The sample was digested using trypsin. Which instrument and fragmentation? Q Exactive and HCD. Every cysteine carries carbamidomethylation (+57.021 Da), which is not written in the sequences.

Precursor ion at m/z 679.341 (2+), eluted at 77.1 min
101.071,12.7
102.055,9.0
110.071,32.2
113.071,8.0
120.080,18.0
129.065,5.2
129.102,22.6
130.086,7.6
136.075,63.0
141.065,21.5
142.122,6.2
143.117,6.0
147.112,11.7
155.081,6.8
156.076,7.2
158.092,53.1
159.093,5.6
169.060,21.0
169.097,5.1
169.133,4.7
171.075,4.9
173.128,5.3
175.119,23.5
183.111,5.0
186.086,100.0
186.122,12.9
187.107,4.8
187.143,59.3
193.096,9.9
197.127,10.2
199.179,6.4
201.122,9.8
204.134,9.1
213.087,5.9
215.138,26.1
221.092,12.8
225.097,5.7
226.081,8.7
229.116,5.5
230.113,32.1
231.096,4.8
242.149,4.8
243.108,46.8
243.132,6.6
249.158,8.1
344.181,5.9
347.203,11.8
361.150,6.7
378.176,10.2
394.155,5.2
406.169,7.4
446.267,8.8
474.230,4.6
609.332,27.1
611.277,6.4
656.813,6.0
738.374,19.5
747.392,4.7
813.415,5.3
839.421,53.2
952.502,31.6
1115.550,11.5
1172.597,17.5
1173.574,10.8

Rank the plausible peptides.
NAGYLTEYVATR
Confidence in the match: firm

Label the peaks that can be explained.
- 101.071: internal-AG-CO
- 102.055: imm. E
- 129.065: internal-AG
- 136.075: imm. Y
- 158.092: a2
- 169.060: b2-NH3
- 175.119: y1
- 186.086: b2
- 187.143: internal-LT-CO
- 193.096: internal-GY-CO
- 197.127: internal-LT-H2O
- 213.087: internal-TE-H2O
- 215.138: internal-LT
- 221.092: internal-GY
- 225.097: b3-H2O
- 226.081: b3-NH3
- 231.096: internal-TE
- 243.108: b3
- 344.181: internal-LTE
- 347.203: y3
- 378.176: a4
- 394.155: internal-TEY
- 406.169: b4
- 446.267: y4
- 609.332: y5
- 738.374: y6
- 839.421: y7
- 952.502: y8
- 1115.550: y9
- 1172.597: y10